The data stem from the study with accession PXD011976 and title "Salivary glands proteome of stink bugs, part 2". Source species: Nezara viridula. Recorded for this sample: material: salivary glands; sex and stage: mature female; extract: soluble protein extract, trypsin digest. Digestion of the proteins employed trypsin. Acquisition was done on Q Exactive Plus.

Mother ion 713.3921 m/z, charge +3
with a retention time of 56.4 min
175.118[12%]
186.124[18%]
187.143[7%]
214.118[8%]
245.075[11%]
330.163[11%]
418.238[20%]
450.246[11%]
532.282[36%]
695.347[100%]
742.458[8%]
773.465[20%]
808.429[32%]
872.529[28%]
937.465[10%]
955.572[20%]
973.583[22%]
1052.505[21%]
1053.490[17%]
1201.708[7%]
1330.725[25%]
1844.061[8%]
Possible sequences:
1) NVVHPLLVTLDELYNGSVR: 0.99
Mods: none
Formula: C96H156N26O29
Precursor error: +0.6 ppm
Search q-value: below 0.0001
From protein: Uncharacterized protein (NEZAVI_LOCUS12513, A0A9P0HL59)
Location: 112-130
Species: Nezara viridula
Neutral mass: 2137.154 Da
What each peak is: 175.118 is y1, 186.124 is a2, 214.118 is b2, 245.075 is int(DE), 330.163 is int(TLD), 418.238 is y4, 450.246 is b4, 532.282 is y5, 695.347 is y6, 773.465 is b7, 808.429 is y7, 872.529 is b8, 937.465 is y8, 955.572 is b9-H2O, 973.583 is b9, 1052.505 is y9, 1201.708 is b11, 1330.725 is b12